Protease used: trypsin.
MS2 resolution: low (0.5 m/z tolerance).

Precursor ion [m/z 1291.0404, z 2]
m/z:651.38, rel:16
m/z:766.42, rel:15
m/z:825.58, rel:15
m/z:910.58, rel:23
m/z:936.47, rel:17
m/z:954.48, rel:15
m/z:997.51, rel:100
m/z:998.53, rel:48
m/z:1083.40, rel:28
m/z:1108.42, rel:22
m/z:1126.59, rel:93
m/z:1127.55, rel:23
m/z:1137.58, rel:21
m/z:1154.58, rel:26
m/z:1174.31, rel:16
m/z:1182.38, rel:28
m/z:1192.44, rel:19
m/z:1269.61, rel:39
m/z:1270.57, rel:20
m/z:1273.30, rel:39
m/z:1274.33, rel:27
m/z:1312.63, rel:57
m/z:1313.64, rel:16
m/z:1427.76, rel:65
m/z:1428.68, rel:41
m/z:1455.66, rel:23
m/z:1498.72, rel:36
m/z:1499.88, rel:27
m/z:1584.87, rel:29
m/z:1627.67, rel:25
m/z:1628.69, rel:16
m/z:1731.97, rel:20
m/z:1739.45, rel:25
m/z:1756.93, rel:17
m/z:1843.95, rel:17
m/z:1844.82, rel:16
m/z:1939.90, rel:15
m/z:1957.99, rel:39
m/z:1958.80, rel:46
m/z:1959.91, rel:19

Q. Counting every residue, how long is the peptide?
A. 23 residues.

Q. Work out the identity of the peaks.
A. 651.38 y6 | 766.42 y7 | 910.58 y9 | 997.51 y10 | 1126.59 y11 | 1312.63 y12 | 1427.76 y13 | 1498.72 y14 | 1627.67 y15 | 1756.93 y16 | 1843.95 y17 | 1957.99 y18 | 1182.38 y21^2+ | 825.58 b7 | 954.48 b8 | 1083.40 b9 | 1154.58 b10 | 1269.61 b11 | 1455.66 b12 | 1584.87 b13 | 1939.90 y18-H2O | 936.47 b8-H2O | 1137.58 b10-NH3 | 998.53 y10 M+1 | 1127.55 y11 M+1 | 1270.57 b11 M+1 | 1313.64 y12 M+1 | 1428.68 y13 M+1 | 1499.88 y14 M+1 | 1628.69 y15 M+1 | 1844.82 y17 M+1 | 1958.80 y18 M+1

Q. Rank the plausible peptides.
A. {"AFYEINSEEADWESGSDFEGGNK": "99%"}

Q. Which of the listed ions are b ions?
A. b7, b8, b9, b10, b11, b12 and b13.

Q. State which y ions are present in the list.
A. y6, y7, y9, y10, y11, y12, y13, y14, y15, y16, y17, y18 and y21.

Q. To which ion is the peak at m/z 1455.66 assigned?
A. m/z 1455.66 is labelled b12, which refers to the first 12 residues (AFYEINSEEADW), charge 1+.